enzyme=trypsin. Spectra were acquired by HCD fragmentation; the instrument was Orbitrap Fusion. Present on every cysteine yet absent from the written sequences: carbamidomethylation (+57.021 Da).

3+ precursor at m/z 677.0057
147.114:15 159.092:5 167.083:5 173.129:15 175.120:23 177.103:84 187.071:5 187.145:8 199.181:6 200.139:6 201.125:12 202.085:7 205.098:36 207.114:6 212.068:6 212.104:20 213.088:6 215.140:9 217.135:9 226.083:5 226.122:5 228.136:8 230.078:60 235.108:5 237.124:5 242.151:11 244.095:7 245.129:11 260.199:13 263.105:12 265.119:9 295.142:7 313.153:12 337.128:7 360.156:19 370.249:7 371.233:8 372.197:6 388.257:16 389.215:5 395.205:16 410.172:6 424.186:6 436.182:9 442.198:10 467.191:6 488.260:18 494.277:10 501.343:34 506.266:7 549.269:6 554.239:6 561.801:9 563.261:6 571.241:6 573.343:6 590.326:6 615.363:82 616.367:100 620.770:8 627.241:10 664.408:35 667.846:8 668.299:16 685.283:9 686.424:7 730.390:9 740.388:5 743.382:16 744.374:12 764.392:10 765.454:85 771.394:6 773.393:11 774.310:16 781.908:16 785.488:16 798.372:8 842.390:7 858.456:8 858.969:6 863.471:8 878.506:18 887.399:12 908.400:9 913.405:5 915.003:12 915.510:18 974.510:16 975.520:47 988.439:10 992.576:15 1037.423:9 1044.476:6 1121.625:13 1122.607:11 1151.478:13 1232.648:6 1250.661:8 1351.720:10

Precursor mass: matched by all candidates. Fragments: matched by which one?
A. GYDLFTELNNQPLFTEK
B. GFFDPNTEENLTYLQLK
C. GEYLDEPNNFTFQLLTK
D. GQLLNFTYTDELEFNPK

The answer is B.

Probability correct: 99%
Matched peaks:
y1 147.114
y2 260.199
y3 388.257
y4 501.343
y5 664.408
y6 765.454
y8 992.576
y9 1121.625
y10 1250.661
y11 1351.720
y13(2+) 781.908
b2 205.098
b4 467.191
b9 1037.423
b10 1151.478
y3-H2O 370.249
y3-NH3 371.233
y10-H2O 1232.648
y11-NH3(2+) 667.846
y13-NH3(2+) 773.393
a2 177.103
PNT-H2O internal 295.142
PNT internal 313.153
FDP internal 360.156
FFD internal 410.172
PNTE internal 442.198
TYLQ internal 506.266
PNTEE internal 571.241
PNTEEN internal 685.283